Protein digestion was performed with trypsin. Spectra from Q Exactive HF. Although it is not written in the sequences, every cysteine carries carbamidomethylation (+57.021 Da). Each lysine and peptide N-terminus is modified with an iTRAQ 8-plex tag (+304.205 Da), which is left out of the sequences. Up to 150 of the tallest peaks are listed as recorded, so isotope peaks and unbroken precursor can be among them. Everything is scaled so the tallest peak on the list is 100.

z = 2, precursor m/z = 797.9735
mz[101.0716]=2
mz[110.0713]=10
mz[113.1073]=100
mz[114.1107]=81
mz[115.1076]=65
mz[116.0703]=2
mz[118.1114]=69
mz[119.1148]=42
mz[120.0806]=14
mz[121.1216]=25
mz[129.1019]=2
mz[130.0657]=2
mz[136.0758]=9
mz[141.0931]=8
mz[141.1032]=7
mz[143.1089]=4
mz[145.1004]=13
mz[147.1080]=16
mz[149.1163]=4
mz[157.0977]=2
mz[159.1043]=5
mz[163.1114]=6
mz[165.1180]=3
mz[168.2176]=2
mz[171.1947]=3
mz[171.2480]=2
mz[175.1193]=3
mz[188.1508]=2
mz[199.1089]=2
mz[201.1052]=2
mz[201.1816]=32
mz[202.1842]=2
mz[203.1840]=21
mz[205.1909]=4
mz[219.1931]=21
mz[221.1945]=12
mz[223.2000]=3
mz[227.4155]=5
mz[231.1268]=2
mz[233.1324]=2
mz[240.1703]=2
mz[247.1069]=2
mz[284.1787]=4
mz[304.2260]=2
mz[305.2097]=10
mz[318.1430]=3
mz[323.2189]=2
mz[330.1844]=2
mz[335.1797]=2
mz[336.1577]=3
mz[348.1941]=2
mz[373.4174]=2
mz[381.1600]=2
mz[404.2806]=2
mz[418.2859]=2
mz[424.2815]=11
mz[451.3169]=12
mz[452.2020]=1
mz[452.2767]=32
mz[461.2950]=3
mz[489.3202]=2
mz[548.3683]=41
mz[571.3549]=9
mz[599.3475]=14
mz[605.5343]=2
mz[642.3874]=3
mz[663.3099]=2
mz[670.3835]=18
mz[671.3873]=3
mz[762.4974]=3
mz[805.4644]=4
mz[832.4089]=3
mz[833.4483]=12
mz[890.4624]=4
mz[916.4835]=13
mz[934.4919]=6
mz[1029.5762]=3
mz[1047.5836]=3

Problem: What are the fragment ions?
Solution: 113.1073 -> tag reporter, 114.1107 -> tag reporter, 115.1076 -> tag reporter, 118.1114 -> tag reporter, 119.1148 -> tag reporter, 121.1216 -> tag reporter, 136.0758 -> imm Y, 305.2097 -> tag ion, 424.2815 -> a1, 451.3169 -> y1, 452.2767 -> b1, 548.3683 -> y2, 571.3549 -> a2, 599.3475 -> b2, 642.3874 -> a3, 670.3835 -> b3, 671.3873 -> b3 isotope, 762.4974 -> y4, 833.4483 -> b4, 916.4835 -> b5-H2O, 934.4919 -> b5, 1029.5762 -> b6-H2O, 1047.5836 -> b6

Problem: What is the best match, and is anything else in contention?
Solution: FFAYTLPK
Certainty: 99%

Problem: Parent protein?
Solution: Histidine-rich glycoprotein (HRG, A0A452G2Y4), residues 524 to 531.

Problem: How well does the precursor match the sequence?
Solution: The calculated value is m/z 797.9763, and the resulting error is -3.5 ppm.

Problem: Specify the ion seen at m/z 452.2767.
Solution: Identity of m/z 452.2767: b1 - the first residue (F), charge 1+.